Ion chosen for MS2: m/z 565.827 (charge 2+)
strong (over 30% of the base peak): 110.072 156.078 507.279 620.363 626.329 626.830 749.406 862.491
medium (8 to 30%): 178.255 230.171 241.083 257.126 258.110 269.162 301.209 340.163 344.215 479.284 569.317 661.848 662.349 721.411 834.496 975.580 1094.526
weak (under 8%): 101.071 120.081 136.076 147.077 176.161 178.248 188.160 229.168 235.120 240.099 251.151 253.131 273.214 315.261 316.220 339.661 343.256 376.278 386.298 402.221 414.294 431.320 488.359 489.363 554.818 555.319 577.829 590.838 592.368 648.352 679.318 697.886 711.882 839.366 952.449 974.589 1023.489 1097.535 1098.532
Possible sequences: {"(tmt)-NYLELLH": "98%"}
Monoisotopic mass: 1129.6334 Da
Matched intensity: 52%
Source protein: Small ribosomal subunit protein uS3 (rpsC, B8G1X2)
Protein positions: 27-33
Taxon: Desulfitobacterium hafniense
Neutral mass: 1129.639 Da
Residues the ladder does not order: none
Marked peaks: 156.078 = y1; 269.162 = y2; 344.215 = b1; 507.279 = b2; 620.363 = b3; 749.406 = b4; 862.491 = b5; 975.580 = b6; 251.151 = y2-H2O; 316.220 = a1; 479.284 = a2; 592.368 = a3; 721.411 = a4; 834.496 = a5; 110.072 = imm(H); 136.076 = imm(Y); 230.171 = whole tag

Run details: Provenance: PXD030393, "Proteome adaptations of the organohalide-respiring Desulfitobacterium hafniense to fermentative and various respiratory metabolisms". Sample species: Desulfitobacterium hafniense DCB-2. The sample: strain: DCB-2; material: cells; extract: OFF-Gel peptide fraction; fraction: 05. Proteins were cut into peptides with trypsin. The fragmentation method was HCD, and the measurements were made on Orbitrap Fusion Lumos.